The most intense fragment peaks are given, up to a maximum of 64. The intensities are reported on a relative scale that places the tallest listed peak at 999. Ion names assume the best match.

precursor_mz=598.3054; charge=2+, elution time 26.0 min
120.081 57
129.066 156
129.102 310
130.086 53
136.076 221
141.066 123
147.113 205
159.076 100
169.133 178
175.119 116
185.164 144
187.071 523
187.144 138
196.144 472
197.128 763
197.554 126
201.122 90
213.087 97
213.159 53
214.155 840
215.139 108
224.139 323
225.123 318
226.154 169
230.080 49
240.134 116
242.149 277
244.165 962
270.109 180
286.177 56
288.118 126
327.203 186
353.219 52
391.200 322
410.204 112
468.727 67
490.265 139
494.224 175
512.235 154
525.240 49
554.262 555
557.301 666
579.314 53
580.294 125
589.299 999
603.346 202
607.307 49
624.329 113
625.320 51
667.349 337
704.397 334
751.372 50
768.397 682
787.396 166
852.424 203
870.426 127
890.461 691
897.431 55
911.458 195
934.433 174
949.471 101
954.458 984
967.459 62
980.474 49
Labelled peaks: 147.113: y1 +K, 244.165: y2 +P, 391.200: y3 +M(ox), 554.262: y4 +Y, 667.349: y5 +L, 768.397: y6 +T, 897.431: y7 +E, 954.458: y8 +G, 242.149: b2 +QL, 129.102: y1-18, 130.086: y1-17, 226.154: y2-18, 327.203: y3-64, 490.265: y4-64, 603.346: y5-64, 704.397: y6-64, 751.372: y6-17, 890.461: y8-64, 468.727: y8-18^2+, 224.139: b2-18, 225.123: b2-17, 410.204: b4-18, 512.235: b5-17, 624.329: b6-18, 625.320: b6-17, 787.396: b7-18, 934.433: b8-18, 214.155: a2, 589.299: p-18^2+, 159.076: internal GE-28, 187.071: internal GE, 187.144: internal TL-28, 197.128: internal TL-18, 215.139: internal TL, 270.109: internal GET-18, 288.118: internal GET, 525.240: internal TLYM(ox), 136.076: immonium Y
Call: QLGETLYM(ox)PK - 0.99
Elemental formula: C53H86N12O17S; Order not fixed by the main ion series: Q1-L2

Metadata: Protein cleavage by trypsin. Fragmentation by HCD.